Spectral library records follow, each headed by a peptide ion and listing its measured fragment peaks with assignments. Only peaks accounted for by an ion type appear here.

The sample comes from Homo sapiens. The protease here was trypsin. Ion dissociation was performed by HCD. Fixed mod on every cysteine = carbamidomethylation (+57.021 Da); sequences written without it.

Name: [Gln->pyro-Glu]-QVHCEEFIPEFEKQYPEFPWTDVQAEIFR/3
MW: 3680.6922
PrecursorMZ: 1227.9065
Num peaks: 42
120.080 7 immonium F
175.118 9 y1+
199.107 6 int. PE-CO
227.102 27 int. PE
256.143 4 int. PW-CO
261.158 4 int. FI
277.117 6 int. EF
284.138 8 int. PW
292.128 4 int. QY
298.095 7 int. HC
305.159 3 y2-NH3+
320.171 9 a3+
348.165 38 b3+
374.170 18 int. PEF
419.120 7 int. CEE
420.221 6 int. KQY
480.201 16 a4+
500.211 4 int. PWTD
503.211 23 int. PEFE
508.195 27 b4+
556.176 4 int. HCEE
566.188 7 int. CEEF
631.306 18 int. PEFEK
635.345 6 y5+
637.237 38 b5+
738.281 9 a6+
754.870 6 y12++
759.367 18 int. PEFEKQ
766.279 75 b6+
862.475 36 y7+
885.352 28 a7+
913.348 100 b7+
977.499 16 y8+
998.438 16 a8+
1026.432 60 b8+
1078.548 17 y9+
1361.679 79 y11+
1508.754 19 y12+
1637.776 6 y13+
1638.774 8 y13+ isotope
1734.843 74 y14+
1897.905 14 y15+
Posterior probability: 99%

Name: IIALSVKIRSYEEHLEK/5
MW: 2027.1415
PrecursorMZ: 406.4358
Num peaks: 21
110.072 7 immonium H
129.102 22 y1-H2O+
130.086 3 y1-NH3+
136.076 13 immonium Y
147.113 13 y1+
199.181 100 a2+
227.175 28 b2+
258.144 6 y2-H2O+
389.238 6 y3+
477.931 4 y11+++
510.950 4 y12+++
526.299 4 y4+
539.961 37 y13+++
577.653 18 y14+++
601.328 22 y15+++
643.330 4 y10-H2O++
652.335 6 y10++
652.836 6 y10++ isotope
716.381 24 y11++
765.921 6 y12++
809.437 22 y13++
Posterior probability: 99%